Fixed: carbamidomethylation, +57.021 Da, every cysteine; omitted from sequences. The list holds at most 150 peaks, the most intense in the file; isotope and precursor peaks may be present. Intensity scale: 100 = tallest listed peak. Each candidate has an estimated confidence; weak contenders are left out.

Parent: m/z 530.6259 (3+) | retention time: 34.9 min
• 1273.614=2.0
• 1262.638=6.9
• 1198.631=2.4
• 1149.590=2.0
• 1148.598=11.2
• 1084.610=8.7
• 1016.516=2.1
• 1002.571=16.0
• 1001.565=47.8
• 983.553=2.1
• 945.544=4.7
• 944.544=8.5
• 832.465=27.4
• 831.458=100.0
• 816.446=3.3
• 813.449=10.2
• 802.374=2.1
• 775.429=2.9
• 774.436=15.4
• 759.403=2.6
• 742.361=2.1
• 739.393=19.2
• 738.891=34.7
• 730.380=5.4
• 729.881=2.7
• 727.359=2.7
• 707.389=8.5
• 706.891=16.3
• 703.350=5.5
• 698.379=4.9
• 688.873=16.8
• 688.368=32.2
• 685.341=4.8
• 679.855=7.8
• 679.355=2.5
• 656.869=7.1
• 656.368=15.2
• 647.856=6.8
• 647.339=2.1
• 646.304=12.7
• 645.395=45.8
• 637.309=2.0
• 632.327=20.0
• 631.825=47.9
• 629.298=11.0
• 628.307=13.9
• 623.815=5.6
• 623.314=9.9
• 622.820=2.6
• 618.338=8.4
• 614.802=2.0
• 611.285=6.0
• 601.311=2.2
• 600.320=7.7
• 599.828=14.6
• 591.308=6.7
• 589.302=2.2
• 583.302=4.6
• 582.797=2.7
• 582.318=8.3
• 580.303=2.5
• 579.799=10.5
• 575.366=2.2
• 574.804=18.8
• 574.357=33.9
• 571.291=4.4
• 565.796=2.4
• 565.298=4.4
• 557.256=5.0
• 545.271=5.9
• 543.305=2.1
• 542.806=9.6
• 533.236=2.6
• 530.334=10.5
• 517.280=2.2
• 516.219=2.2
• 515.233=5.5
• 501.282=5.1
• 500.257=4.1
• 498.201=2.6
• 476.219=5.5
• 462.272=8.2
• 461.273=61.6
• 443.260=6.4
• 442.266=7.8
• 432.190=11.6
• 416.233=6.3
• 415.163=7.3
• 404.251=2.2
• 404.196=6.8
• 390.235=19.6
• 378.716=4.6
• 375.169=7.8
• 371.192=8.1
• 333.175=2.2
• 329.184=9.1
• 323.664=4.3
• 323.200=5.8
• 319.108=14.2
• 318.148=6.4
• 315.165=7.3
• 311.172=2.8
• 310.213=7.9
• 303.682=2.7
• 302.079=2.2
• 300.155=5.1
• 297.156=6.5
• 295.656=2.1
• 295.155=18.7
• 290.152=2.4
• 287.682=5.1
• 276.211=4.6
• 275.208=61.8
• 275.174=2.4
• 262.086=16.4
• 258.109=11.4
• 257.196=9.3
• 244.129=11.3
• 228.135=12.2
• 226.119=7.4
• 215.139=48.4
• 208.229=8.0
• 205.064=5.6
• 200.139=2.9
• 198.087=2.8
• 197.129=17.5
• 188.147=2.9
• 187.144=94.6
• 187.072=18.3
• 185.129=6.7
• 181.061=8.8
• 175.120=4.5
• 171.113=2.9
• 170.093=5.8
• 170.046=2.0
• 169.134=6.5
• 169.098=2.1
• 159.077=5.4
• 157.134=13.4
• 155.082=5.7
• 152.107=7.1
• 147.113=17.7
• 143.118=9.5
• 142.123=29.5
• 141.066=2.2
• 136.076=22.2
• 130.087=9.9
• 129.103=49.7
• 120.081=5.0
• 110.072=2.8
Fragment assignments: 147.113 is y1 +K; 275.208 is y2 +K; 390.235 is y3 +D; 461.273 is y4 +A; 574.357 is y5 +I; 287.682 is y5 2+; 645.395 is y6 +A; 323.200 is y6 2+; 774.436 is y7 +E; 831.458 is y8 +G; 416.233 is y8 2+; 944.544 is y9 +L; 1001.565 is y10 +G; 501.282 is y10 2+; 1148.598 is y11 +M(+15.99); 574.804 is y11 2+; 1262.638 is y12 +N; 631.825 is y12 2+; 688.368 is y13 2+ +L; 738.891 is y14 2+ +T; 215.139 is b2 +IT; 442.266 is b4 +LN; 589.302 is b5 +M(+15.99); 759.403 is b7 +GL; 1016.516 is b10 +GEA; 129.103 is y1-H2O; 130.087 is y1-NH3; 257.196 is y2-H2O; 443.260 is y4-H2O; 378.716 is y7-H2O 2+; 813.449 is y8-H2O; 983.553 is y10-H2O; 542.806 is y11-CH4SO 2+; 599.828 is y12-CH4SO 2+; 622.820 is y12-H2O 2+; 623.314 is y12-NH3 2+; 656.368 is y13-CH4SO 2+; 679.855 is y13-NH3 2+; 706.891 is y14-CH4SO 2+; 729.881 is y14-H2O 2+; 730.380 is y14-NH3 2+; 197.129 is b2-H2O; 310.213 is b3-H2O; 571.291 is b5-H2O; 628.307 is b6-H2O; 629.298 is b6-NH3; 187.144 is a2; 143.118 is int. GL-CO; 157.134 is int. AI-CO; 159.077 is int. GE-CO; 171.113 is int. GL; 185.129 is int. AI; 187.072 is int. GE; 200.139 is int. LN-CO; 205.064 is int. M(+15.99)G; 228.135 is int. LN; 244.129 is int. DK; 258.109 is int. GEA; 262.086 is int. NM(+15.99); 300.155 is int. LGE; 311.172 is int. TLN-H2O; 315.165 is int. ADK; 318.148 is int. M(+15.99)GL; 319.108 is int. NM(+15.99)G; 329.184 is int. TLN; 371.192 is int. LGEA; 375.169 is int. LNM(+15.99); 432.190 is int. LNM(+15.99)G; 476.219 is int. TLNM(+15.99); 188.147 is a2 13C; 276.211 is y2 13C; 462.272 is y4 13C; 543.305 is y11-CH4SO 2+ 13C; 575.366 is y5 13C; 623.815 is y12-NH3 2+ 13C; 632.327 is y12 2+ 13C; 656.869 is y13-CH4SO 2+ 13C; 688.873 is y13 2+ 13C; 707.389 is y14-CH4SO 2+ 13C; 739.393 is y14 2+ 13C; 832.465 is y8 13C; 945.544 is y9 13C; 1002.571 is y10 13C
Assignment: ITLNM(+15.99)GLGEAIADKK
P(correct): 0.99
Other candidates: nothing close
Error: +4.0 ppm | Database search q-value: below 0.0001 | Neutral mass: 1588.856 Da | Residues whose order the peaks leave open: none

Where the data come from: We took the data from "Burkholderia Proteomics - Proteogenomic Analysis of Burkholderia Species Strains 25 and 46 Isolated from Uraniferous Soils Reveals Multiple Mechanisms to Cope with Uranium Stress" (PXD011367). Sample species: Burkholderia sp. H5.7(2011). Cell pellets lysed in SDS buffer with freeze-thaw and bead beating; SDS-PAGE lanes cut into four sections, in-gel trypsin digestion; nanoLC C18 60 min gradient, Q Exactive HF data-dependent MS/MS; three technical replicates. The protease here was trypsin.